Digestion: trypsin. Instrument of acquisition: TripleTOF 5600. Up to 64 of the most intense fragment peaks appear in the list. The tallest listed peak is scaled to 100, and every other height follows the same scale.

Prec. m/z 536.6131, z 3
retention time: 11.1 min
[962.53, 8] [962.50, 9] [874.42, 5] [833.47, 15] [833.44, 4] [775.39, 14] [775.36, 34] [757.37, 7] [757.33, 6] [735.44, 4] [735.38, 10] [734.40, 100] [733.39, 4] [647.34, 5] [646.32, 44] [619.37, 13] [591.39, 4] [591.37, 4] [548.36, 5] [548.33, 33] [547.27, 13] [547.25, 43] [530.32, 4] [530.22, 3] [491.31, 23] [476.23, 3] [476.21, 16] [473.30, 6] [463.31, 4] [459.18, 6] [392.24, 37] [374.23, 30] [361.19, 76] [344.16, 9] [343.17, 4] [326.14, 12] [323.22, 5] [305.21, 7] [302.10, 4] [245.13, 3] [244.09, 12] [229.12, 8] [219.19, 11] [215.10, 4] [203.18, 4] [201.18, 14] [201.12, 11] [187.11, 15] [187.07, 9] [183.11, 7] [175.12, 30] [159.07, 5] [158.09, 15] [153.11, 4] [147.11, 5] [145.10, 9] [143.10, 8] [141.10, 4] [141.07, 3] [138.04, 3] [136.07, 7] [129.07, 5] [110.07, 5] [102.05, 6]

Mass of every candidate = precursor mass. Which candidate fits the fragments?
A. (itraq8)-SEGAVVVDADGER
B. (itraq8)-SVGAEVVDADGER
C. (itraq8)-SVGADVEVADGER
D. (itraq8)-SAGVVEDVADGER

Choose C, (itraq8)-SVGADVEVADGER.

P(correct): 99%
Ion assignments: 175.12 is y1, 361.19 is y3, 476.21 is y4, 547.25 is y5, 646.32 is y6, 775.36 is y7, 874.42 is y8, 392.24 is b1, 491.31 is b2, 548.33 is b3, 619.37 is b4, 734.40 is b5, 833.47 is b6, 962.50 is b7, 158.09 is y1-NH3, 343.17 is y3-H2O, 344.16 is y3-NH3, 459.18 is y4-NH3, 530.22 is y5-NH3, 473.30 is b2-H2O, 530.32 is b3-H2O, 463.31 is a2, 129.07 is internal GA, 187.07 is internal AD, 187.11 is internal DV-CO, 215.10 is internal DV, 229.12 is internal VE, 244.09 is internal GAD, 302.10 is internal DGE, 102.05 is imm E